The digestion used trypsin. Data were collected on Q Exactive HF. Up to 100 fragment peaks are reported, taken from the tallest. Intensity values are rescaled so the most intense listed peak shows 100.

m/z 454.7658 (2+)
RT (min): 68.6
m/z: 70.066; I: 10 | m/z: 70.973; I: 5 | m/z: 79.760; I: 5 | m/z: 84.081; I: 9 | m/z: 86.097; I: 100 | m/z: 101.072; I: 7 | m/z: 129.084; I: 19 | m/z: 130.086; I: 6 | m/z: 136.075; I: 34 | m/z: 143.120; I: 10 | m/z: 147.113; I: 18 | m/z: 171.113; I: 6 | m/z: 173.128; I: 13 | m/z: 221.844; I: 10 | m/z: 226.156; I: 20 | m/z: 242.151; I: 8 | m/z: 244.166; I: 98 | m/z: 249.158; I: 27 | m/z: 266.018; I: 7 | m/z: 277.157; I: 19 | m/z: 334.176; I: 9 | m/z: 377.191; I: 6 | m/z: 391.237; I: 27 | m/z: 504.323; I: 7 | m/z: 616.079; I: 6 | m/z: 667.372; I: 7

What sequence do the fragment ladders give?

Neutral mass 907.517 Da (precursor m/z 454.7658, 2+).

y ladder, read from the C-terminal end, beginning with water plus a proton (19.018):
y1 147.113: +128.095 = K
y2 244.166: +97.053 = P
y3 391.237: +147.071 = F
y4 504.323: +113.086 = L/I
y5 667.372: +163.049 = Y
From the last y ion to the intact peptide (MH+): 241.15 = a mass that would fit L/I + Q

Sequence with mass gaps: {241.15}YLFPK. L = Leu or Ile.

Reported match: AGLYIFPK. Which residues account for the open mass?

The gap of 241.15 is AGL, calculated 241.143.
Peptide mass: 907.517 Da (calculated).

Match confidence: high
What each peak is:
| m/z | ion |
|---|---|
| 70.066 | immonium P |
| 84.081 | immonium K-17 |
| 86.097 | immonium L/I |
| 101.072 | a2 |
| 130.086 | y1-17 |
| 136.075 | immonium Y |
| 143.120 | int. GL-28 |
| 147.113 | y1 |
| 171.113 | int. GL |
| 226.156 | y2-18 |
| 242.151 | b3 |
| 244.166 | y2 |
| 249.158 | int. LY-28 |
| 277.157 | int. LY |
| 334.176 | int. GLY |
| 391.237 | y3 |
| 504.323 | y4 |
| 667.372 | y5 |